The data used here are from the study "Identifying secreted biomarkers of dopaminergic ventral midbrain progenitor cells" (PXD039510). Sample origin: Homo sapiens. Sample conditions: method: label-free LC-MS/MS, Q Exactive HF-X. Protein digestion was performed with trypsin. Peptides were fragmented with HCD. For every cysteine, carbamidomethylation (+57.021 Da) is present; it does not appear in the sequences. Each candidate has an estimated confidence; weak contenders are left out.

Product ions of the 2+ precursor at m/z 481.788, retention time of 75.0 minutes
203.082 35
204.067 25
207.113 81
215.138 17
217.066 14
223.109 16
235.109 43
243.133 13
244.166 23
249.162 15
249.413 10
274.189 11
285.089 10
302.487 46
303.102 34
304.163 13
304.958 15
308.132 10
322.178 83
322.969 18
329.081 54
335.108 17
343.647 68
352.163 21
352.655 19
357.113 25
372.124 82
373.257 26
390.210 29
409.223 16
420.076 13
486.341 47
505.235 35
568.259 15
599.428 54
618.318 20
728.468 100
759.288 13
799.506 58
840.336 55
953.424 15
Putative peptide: YAELIVVR
Chance of being right: 0.99
Chemical formula: C45H75N11O12 | Calculated mass: 961.5597 Da | Bonds covered: 6 of 7 | From protein: Protocadherin-18 (PCDH18, Q9HCL0) | Location: 195-202 | Measured neutral mass: 961.561 Da | Residues the ladder does not order: V7-R8
Interpreted peaks:
a2+: 207.113
b2+: 235.109
y2+: 274.189
y3+: 373.257
y4+: 486.341
y5+: 599.428
y6+: 728.468
y7+: 799.506